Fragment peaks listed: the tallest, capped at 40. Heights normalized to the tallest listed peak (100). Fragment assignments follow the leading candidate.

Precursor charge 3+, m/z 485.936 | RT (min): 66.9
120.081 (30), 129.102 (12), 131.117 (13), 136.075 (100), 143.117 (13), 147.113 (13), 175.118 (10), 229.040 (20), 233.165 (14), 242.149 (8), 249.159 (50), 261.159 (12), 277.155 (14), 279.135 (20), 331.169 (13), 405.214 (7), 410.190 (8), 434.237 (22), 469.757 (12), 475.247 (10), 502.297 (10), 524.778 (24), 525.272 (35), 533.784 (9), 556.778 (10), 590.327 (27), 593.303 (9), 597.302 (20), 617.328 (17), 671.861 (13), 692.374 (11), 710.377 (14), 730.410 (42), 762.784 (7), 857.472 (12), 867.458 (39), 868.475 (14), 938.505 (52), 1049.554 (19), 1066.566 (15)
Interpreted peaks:
  136.08 imm. Y
  242.15 internal-IQ
  249.16 a2
  277.16 b2
  405.21 internal-YIQ
  434.24 y7++
  469.76 y8++
  502.30 y4
  524.78 y9-H2O++
  525.27 y9-NH3++
  533.78 y9++
  590.33 y10++
  617.33 y5
  671.86 y11++
  730.41 y6
  867.46 y7
  938.51 y8
  1066.57 y9
Matches:
- IYIQAHIDRDVL (high)
Mods: none | Molecular formula: C66H106N18O19 | Intensity explained: 62% | Bond coverage: 8 of 11 | Protein: Protein kinase C beta type (PRKCB, P05771) | Taxon: Homo sapiens | Measured neutral mass: 1454.786 Da | Order not fixed by the main ion series: R9-L12

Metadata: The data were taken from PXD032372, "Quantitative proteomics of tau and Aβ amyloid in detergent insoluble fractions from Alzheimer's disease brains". The sample was prepared from Homo sapiens. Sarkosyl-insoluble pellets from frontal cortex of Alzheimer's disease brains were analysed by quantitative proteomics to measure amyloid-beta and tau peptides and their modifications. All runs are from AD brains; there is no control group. The sample: material: frontal cortex; clinical group: Alzheimer's disease. Proteolytic enzyme: trypsin. MS/MS on Orbitrap Eclipse, fragmentation by HCD.